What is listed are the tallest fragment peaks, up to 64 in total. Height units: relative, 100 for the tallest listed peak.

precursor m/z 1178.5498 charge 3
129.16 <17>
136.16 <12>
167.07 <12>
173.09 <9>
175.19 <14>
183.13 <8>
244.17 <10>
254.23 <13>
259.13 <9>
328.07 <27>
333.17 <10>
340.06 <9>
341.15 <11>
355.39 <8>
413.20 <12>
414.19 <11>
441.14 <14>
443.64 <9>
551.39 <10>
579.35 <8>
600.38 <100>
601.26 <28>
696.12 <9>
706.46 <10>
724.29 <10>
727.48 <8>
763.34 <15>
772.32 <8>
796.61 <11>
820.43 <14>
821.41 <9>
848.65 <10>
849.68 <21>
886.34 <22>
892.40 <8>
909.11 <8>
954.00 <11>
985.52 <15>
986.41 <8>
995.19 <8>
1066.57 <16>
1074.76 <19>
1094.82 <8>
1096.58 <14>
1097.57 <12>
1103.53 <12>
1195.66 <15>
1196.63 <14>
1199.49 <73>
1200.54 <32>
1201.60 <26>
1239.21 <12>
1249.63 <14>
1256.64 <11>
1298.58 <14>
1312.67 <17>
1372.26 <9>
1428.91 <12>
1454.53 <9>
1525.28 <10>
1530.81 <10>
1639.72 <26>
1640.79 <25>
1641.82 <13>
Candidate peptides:
- LGLGIDDDDAPIEEASPSVPDDIPPLEGEEDASR 0.90
Modified residues: none; Theoretical neutral mass: 3532.6217 Da; Precursor mass error: +1.7 ppm; Measured neutral mass: 3532.628 Da; Order not fixed by the main ion series: L1-G4, I5-A10, P11-I12, A15-V19, P20-D22, P24-L26, E29-D31, A32-S33
What each peak is:
129.16 <17> "unassigned"
136.16 <12> "unassigned"
167.07 <12> "unassigned"
173.09 <9> "unassigned"
175.19 <14> "y1+"
183.13 <8> "unassigned"
244.17 <10> "y2-H2O+"
254.23 <13> "unassigned"
259.13 <9> "unassigned"
328.07 <27> "unassigned"
333.17 <10> "y3+"
340.06 <9> "unassigned"
341.15 <11> "b4+"
355.39 <8> "unassigned"
413.20 <12> "unassigned"
414.19 <11> "unassigned"
441.14 <14> "unassigned"
443.64 <9> "unassigned"
551.39 <10> "b6-H2O+"
579.35 <8> "unassigned"
600.38 <100> "y11++"
601.26 <28> "unassigned"
696.12 <9> "unassigned"
706.46 <10> "y6+"
724.29 <10> "unassigned"
727.48 <8> "b14++"
763.34 <15> "y7+"
772.32 <8> "unassigned"
796.61 <11> "unassigned"
820.43 <14> "y15++"
821.41 <9> "unassigned"
848.65 <10> "unassigned"
849.68 <21> "unassigned"
886.34 <22> "unassigned"
892.40 <8> "y8+"
909.11 <8> "unassigned"
954.00 <11> "unassigned"
985.52 <15> "b10+"
986.41 <8> "b10+ isotope"
995.19 <8> "unassigned"
1066.57 <16> "unassigned"
1074.76 <19> "unassigned"
1094.82 <8> "unassigned"
1096.58 <14> "y21-H2O++"
1097.57 <12> "unassigned"
1103.53 <12> "unassigned"
1195.66 <15> "b12+"
1196.63 <14> "b12+ isotope"
1199.49 <73> "y11+"
1200.54 <32> "y11+ isotope"
1201.60 <26> "unassigned"
1239.21 <12> "unassigned"
1249.63 <14> "unassigned"
1256.64 <11> "unassigned"
1298.58 <14> "unassigned"
1312.67 <17> "y12+"
1372.26 <9> "unassigned"
1428.91 <12> "unassigned"
1454.53 <9> "unassigned"
1525.28 <10> "unassigned"
1530.81 <10> "unassigned"
1639.72 <26> "y15+"
1640.79 <25> "y15+ isotope"
1641.82 <13> "unassigned"

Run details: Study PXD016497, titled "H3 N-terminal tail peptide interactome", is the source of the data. Organism(s): Xenopus laevis. The sample: material: egg extract; extract: biotinylated H3.3 N-terminal tail peptide pull-down, streptavidin beads. The proteins were cleaved with trypsin. For these measurements the instrument was Orbitrap Fusion and fragmentation was done by HCD. Low-resolution MS/MS; allow 0.5 m/z on fragment masses.